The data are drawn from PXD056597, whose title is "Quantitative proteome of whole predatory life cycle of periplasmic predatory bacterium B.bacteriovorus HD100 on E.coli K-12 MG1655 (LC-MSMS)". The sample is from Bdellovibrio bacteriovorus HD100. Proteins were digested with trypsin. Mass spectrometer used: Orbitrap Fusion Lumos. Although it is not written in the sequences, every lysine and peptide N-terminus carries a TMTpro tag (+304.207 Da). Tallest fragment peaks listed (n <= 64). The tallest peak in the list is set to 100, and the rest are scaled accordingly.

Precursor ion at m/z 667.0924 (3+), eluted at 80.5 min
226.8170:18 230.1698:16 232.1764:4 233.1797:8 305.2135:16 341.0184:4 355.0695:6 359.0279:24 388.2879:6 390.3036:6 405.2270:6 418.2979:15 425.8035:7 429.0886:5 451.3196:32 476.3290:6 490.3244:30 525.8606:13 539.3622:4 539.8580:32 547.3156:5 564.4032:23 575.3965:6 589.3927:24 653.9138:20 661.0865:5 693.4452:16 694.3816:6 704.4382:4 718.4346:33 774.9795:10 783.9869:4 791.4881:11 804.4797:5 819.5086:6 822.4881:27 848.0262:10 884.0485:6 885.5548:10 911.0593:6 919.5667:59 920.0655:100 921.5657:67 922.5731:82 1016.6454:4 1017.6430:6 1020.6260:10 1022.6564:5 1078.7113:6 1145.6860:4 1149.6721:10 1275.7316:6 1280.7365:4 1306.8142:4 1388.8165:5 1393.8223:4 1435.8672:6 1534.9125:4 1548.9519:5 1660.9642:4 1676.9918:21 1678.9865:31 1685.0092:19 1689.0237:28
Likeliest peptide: LKEVVEELK (confident)
Calculated mass: 1998.2547 Da | Precursor mass error: +0.4 ppm | Intensity explained: 36% | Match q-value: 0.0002 | Protein: enoyl-CoA hydratase (Bd1836, Q6MM12) | Location: 38-46 | Observed mass: 1998.255 Da
Assignments: {"451.3196": "y1", "564.4032": "y2", "693.4452": "y3", "822.4881": "y4", "1020.6260": "y6", "1149.6721": "y7", "791.4881": "y8²⁺", "418.2979": "b1", "425.8035": "b2²⁺", "490.3244": "b3²⁺", "1078.7113": "b4", "539.8580": "b4²⁺", "589.3927": "b5²⁺", "1306.8142": "b6", "653.9138": "b6²⁺", "1435.8672": "b7", "718.4346": "b7²⁺", "1548.9519": "b8", "774.9795": "b8²⁺", "804.4797": "y4-H2O", "390.3036": "a1", "661.0865": "precursor-H2O³⁺", "305.2135": "tag ion"}